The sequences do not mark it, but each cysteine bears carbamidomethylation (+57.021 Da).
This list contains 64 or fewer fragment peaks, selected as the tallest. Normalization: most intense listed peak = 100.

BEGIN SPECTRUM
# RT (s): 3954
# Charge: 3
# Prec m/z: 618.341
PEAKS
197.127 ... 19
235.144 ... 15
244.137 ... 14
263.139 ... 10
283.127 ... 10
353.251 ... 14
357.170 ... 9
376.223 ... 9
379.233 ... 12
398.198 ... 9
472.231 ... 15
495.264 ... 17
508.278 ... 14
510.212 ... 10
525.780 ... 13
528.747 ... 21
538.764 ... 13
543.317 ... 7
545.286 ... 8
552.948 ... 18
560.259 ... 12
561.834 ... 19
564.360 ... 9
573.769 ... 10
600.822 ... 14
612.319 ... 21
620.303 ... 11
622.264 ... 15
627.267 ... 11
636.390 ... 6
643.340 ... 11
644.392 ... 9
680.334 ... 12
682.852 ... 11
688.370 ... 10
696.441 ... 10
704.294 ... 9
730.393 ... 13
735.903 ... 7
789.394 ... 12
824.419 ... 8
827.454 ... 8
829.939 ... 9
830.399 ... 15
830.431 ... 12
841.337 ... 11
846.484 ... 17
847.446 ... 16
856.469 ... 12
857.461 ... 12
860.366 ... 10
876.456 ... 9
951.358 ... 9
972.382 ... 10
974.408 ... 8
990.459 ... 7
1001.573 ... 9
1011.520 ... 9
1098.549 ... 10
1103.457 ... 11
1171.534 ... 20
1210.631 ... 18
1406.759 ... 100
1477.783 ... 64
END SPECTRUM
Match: YVIAPVISYQIDDKTK, 90%
Mods: none
Molecular formula: C86H137N19O26
Calculated mass: 1851.9982 Da
Intensity explained: 22%
Bond coverage: 5 of 15
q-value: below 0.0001
Order not fixed by the main ion series: Y1-V2, P5-V6, I7-Y9, Q10-K16
Labelled peaks: 847.45 y7+; 1210.63 y10+ +ISY; 1406.76 y12+ +PV; 263.14 b2+ +YV; 376.22 b3+ +I; 830.43 y7-NH3+; 730.39 y13-H2O++; 235.14 a2+; 688.37 int(PVISYQ)

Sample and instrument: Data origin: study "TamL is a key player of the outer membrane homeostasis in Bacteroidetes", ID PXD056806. Sampled organism(s): Flavobacterium johnsoniae. Conditions of this sample: medium: CYE medium. Peptides were produced with trypsin as the protease. Note that the instrument was timsTOF Pro.